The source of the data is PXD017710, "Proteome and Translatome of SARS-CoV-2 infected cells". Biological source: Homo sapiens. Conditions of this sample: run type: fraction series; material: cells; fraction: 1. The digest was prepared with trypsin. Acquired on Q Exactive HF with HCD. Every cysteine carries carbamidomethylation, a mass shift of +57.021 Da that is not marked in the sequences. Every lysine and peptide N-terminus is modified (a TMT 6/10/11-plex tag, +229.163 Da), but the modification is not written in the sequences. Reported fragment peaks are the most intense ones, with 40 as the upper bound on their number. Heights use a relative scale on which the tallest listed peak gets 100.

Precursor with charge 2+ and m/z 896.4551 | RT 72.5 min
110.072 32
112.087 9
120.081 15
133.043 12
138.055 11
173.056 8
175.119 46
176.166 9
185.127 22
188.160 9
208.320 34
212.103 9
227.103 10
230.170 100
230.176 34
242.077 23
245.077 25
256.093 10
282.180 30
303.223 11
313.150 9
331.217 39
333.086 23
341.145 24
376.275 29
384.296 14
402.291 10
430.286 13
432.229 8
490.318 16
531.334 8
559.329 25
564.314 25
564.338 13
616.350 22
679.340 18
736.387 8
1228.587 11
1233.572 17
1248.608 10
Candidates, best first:
  TVQ(deam)GPPTSDDIFER (99%)
Modifications: deamidation on Q3 | Chemical formula: C75[13C]4H123N18[15N]O28 | Calculated mass: 1790.8889 Da | Precursor mass error: +3.7 ppm | Source protein: Ornithine aminotransferase, mitochondrial (OAT, P04181) | Location: 33-46 | Organism: Homo sapiens | Precursor neutral mass: 1790.896 Da | Residues whose order the peaks leave open: P5-D9, I11-E13
Annotation:
R-NH3 immonium	112.087
F immonium	120.081
y1	175.119
tag ion	230.170
a1	303.223
b1	331.217
a2	402.291
b2	430.286
a3	531.334
b3	559.329
y4	564.314
b4	616.350
y5	679.340
b10	1228.587
y11	1233.572